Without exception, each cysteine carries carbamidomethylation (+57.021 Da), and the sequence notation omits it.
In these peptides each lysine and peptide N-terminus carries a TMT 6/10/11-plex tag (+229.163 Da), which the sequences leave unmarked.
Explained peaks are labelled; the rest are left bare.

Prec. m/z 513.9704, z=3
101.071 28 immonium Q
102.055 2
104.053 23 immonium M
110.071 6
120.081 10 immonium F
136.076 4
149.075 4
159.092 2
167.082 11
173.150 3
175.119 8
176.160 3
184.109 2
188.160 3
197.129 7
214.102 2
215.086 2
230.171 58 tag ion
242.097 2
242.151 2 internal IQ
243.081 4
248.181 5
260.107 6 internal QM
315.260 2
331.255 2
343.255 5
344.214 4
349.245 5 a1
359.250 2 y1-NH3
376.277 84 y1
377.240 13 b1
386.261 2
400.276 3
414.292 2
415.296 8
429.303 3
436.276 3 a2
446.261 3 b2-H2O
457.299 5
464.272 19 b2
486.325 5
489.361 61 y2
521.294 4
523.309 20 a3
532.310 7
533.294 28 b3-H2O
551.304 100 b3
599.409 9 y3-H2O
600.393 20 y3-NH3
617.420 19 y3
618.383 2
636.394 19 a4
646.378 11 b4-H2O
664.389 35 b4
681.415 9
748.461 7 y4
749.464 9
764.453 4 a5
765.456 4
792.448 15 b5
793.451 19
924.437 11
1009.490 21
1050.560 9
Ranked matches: {"FSSIQMQLK": "99%"}
Error: -0.2 ppm
Matched intensity: 74%
Bonds covered: 8 of 8
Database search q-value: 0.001

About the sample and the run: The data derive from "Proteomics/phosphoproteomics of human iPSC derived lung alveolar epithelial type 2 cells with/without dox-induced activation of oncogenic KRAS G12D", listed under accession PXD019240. The sample comes from Homo sapiens. Proteins were cut into peptides with trypsin. Mass spectrometer used: Q Exactive HF-X. Processing: isotope clusters collapsed and converted to charge 1; other peaks left as measured.